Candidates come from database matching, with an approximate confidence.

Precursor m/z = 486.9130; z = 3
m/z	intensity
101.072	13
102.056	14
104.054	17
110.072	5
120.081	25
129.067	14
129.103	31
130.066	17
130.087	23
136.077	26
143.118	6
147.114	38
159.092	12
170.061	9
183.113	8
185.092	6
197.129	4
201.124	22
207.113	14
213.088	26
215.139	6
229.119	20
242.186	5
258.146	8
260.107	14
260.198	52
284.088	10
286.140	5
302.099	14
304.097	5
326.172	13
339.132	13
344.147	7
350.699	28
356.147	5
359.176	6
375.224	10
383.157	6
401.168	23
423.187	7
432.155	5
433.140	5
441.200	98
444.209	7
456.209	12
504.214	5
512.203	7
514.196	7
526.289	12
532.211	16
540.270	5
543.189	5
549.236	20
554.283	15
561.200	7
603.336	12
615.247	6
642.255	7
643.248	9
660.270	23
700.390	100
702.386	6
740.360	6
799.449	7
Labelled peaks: 147.114 is y1 +K, 260.198 is y2 +I, 375.224 is y3 +D, 603.336 is y5 +DL, 700.390 is y6 +P, 350.699 is y6^2+, 229.119 is b2 +VE, 286.140 is b3 +G, 401.168 is b4 +D, 532.211 is b5 +M, 660.270 is b6 +Q, 129.103 is y1-H2O, 130.087 is y1-NH3, 242.186 is y2-H2O, 383.157 is b4-H2O, 514.196 is b5-H2O, 642.255 is b6-H2O, 643.248 is b6-NH3, 201.124 is a2, 258.146 is a3, 504.214 is a5, 185.092 is PD-CO internal, 197.129 is VP internal, 213.088 is PD internal, 260.107 is MQ internal, 284.088 is EGD-H2O internal, 302.099 is EGD internal, 304.097 is GDM internal, 326.172 is PDL internal, 344.147 is DLD internal, 359.176 is MQV internal, 432.155 is GDMQ internal, 433.140 is EGDM internal, 441.200 is PDLD internal, 554.283 is PDLDI internal, 101.072 is imm. Q, 102.056 is imm. E, 104.054 is imm. M
Putative peptide: VEGDMQVPDLDIK [0.99]
Molecular formula: C62H103N15O23S; Calculated mass: 1457.7072 Da; Matched intensity: 73%; Cleavages seen: 10 of 12; From protein: Neuroblast differentiation-associated protein AHNAK (AHNAK, Q09666); Species: Homo sapiens; Precursor neutral mass: 1457.717 Da

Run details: The biological material was derived from Homo sapiens. Experimental condition: material: colorectal tissue, microdissected cells (FFPE); clinical group: adenoma. Proteins were digested with trypsin. MS/MS fragmentation: HCD.